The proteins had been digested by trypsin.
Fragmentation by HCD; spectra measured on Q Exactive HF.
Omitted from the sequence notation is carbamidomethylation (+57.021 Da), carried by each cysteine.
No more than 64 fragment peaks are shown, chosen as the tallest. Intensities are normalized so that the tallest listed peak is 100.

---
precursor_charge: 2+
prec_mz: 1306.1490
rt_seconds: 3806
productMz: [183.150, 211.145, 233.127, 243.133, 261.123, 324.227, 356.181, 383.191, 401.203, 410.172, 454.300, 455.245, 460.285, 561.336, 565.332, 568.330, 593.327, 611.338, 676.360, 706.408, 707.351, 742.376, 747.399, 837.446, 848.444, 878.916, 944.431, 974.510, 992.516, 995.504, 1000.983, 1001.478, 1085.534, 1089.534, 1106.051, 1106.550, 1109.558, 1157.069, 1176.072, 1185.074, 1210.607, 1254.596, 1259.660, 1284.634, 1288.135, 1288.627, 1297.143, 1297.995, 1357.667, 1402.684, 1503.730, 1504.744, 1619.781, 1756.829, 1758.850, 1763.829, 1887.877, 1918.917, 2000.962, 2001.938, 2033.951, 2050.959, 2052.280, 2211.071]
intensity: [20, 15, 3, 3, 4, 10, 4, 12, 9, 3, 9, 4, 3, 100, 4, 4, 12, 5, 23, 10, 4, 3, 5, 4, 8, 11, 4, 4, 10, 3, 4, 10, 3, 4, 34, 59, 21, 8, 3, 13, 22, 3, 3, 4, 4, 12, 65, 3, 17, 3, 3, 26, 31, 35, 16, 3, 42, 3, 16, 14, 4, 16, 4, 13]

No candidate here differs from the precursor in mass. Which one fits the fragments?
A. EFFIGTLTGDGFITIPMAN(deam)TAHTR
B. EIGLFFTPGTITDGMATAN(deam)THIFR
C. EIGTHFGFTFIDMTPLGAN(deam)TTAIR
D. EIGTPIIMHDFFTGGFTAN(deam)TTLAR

Choose D, EIGTPIIMHDFFTGGFTAN(deam)TTLAR. b and y ions matched in the spectrum: 0 for A, 2 for B, 10 for C and 27 for D.

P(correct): 99%
Matched peaks:
183.150 → int. PI-CO
211.145 → int. PI
243.133 → b2
324.227 → int. PII
383.191 → b4-H2O
401.203 → b4
410.172 → int. DFF
460.285 → y4
561.336 → y5
593.327 → b6-H2O
611.338 → b6
676.360 → y6
706.408 → b7-H2O
707.351 → int. PIIMHD
747.399 → y7
837.446 → b8-H2O
848.444 → y8
878.916 → y16++
944.431 → y17++
974.510 → b9-H2O
992.516 → b9
995.504 → y9
1000.983 → y18++
1089.534 → b10-H2O
1106.051 → y20++
1106.550 → y20++ M+1
1109.558 → y11
1176.072 → y22-H2O++
1185.074 → y22++
1210.607 → y12
1254.596 → b11
1297.143 → parent-H2O++
1357.667 → y13
1504.744 → y14
1619.781 → y15
1756.829 → y16
1763.829 → b16
1887.877 → y17
2000.962 → y18
2033.951 → b19-NH3
2050.959 → b19
2211.071 → y20